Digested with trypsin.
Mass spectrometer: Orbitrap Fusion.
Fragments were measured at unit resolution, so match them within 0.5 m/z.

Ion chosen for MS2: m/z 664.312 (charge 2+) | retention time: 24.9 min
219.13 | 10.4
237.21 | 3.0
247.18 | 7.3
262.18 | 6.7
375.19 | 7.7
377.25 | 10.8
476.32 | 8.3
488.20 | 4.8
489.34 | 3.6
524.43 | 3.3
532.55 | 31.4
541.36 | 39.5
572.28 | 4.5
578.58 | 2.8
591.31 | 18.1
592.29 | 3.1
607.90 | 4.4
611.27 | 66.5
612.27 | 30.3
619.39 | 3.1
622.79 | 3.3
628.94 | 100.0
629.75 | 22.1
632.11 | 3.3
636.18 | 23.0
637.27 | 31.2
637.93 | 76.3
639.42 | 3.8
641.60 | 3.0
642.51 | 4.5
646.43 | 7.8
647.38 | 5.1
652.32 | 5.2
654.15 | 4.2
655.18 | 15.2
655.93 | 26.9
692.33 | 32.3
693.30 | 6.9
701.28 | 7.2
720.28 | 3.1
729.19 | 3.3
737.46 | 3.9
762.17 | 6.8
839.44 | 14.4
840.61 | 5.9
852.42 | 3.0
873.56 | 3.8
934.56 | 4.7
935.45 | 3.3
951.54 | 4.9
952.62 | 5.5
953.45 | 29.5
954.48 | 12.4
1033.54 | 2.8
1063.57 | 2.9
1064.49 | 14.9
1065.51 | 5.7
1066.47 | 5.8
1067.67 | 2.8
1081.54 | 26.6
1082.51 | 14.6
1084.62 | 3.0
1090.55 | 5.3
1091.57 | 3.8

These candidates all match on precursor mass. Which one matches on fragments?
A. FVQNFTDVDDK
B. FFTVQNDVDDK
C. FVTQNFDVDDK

Candidate A: FVQNFTDVDDK. Matched ions (b and y): 17 for A, 9 for B and 11 for C.

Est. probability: 0.99
Fragment annotation: 219.13 -> a2 | 247.18 -> b2 | 262.18 -> y2 | 375.19 -> b3 | 377.25 -> y3 | 476.32 -> y4 | 541.36 -> y9²⁺ | 591.31 -> y5 | 592.29 -> y5 isotope | 619.39 -> b5-NH3 | 655.18 -> prec-H2O²⁺ | 692.33 -> y6 | 693.30 -> y6 isotope | 720.28 -> b6-NH3 | 737.46 -> b6 | 839.44 -> y7 | 840.61 -> y7 isotope | 852.42 -> b7 | 934.56 -> b8-NH3 | 951.54 -> b8 | 953.45 -> y8 | 954.48 -> y8 isotope | 1063.57 -> y9-H2O | 1064.49 -> y9-NH3 | 1065.51 -> y9-NH3 isotope | 1066.47 -> b9 | 1081.54 -> y9 | 1082.51 -> y9 isotope